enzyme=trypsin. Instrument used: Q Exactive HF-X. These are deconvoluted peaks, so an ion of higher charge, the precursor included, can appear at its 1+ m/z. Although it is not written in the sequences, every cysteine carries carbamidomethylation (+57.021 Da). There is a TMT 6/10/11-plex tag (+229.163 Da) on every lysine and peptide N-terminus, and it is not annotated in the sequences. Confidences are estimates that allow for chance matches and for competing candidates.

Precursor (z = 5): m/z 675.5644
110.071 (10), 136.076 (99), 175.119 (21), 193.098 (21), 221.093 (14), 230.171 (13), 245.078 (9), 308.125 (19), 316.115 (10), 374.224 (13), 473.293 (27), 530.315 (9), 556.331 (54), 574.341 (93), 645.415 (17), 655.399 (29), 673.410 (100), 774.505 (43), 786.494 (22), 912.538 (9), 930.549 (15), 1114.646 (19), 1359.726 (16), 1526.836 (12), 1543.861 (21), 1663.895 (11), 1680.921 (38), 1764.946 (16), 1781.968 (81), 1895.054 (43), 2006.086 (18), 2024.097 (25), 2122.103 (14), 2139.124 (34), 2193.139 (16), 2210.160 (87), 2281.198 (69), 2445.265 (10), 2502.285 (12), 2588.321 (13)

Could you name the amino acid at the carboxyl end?
Arginine (R).

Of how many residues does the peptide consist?
The peptide is 26 residues long.

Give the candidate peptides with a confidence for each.
- GSVTVLSGYAADEITHCIRPQDIKER (99%)

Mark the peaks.
m/z 175.12: y1 +R
m/z 774.51: y4 +IKE
m/z 1114.65: y7 +PQD
m/z 1543.86: y10 +CIR
m/z 1680.92: y11 +H
m/z 1781.97: y12 +T
m/z 1895.05: y13 +I
m/z 2024.10: y14 +E
m/z 2139.12: y15 +D
m/z 2210.16: y16 +A
m/z 2281.20: y17 +A
m/z 2588.32: y20 +SGY
m/z 374.22: b2 +GS
m/z 473.29: b3 +V
m/z 574.34: b4 +T
m/z 673.41: b5 +V
m/z 786.49: b6 +L
m/z 930.55: b8 +SG
m/z 1526.84: y10-NH3
m/z 1663.90: y11-NH3
m/z 1764.95: y12-NH3
m/z 2006.09: y14-H2O
m/z 2122.10: y15-NH3
m/z 2193.14: y16-NH3
m/z 556.33: b4-H2O
m/z 655.40: b5-H2O
m/z 912.54: b8-H2O
m/z 645.42: a5
m/z 193.10: int GY-CO
m/z 221.09: int GY
m/z 245.08: int DE
m/z 308.13: int SGY
m/z 316.12: int ADE
m/z 110.07: imm(H)
m/z 136.08: imm(Y)
m/z 230.17: whole tag

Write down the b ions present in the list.
b2, b3, b4, b5, b6 and b8.

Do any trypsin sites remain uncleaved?
1, namely after K24.

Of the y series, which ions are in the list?
y1, y4, y7, y10, y11, y12, y13, y14, y15, y16, y17 and y20.